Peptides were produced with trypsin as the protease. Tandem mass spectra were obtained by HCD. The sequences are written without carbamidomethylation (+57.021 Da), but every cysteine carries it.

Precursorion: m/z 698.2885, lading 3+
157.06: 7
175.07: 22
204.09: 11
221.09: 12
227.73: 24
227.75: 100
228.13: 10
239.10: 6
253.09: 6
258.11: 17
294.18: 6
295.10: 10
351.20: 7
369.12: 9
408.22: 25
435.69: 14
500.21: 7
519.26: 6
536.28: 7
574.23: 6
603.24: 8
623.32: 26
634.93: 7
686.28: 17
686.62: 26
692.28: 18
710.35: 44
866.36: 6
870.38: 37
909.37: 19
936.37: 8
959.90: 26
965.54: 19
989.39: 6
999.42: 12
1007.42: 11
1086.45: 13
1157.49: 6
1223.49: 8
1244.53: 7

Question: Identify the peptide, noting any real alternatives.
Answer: SSTSSDHFSASECSSQGGFK [very strong]

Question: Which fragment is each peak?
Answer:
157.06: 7 b2-H2O
175.07: 22 b2
204.09: 11 unknown
221.09: 12 unknown
227.73: 24 unknown
227.75: 100 unknown
228.13: 10 unknown
239.10: 6 unknown
253.09: 6 internal DH
258.11: 17 b3-H2O
294.18: 6 y2
295.10: 10 unknown
351.20: 7 y3
369.12: 9 unknown
408.22: 25 y4
435.69: 14 y8^2
500.21: 7 y9^2
519.26: 6 y5-NH3
536.28: 7 y5
574.23: 6 unknown
603.24: 8 b12-H2O^2
623.32: 26 y6
634.93: 7 unknown
686.28: 17 unknown
686.62: 26 unknown
692.28: 18 prec-H2O^3
710.35: 44 y7
866.36: 6 unknown
870.38: 37 y8
909.37: 19 y17^2
936.37: 8 b9
959.90: 26 y18^2
965.54: 19 unknown
989.39: 6 b10-H2O
999.42: 12 y9
1007.42: 11 b10
1086.45: 13 y10
1157.49: 6 y11
1223.49: 8 b12
1244.53: 7 y12

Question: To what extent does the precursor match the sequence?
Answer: Theoretical m/z = 698.2886, thus error = -0.1 ppm.

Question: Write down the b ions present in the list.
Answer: b2, b9, b10 and b12.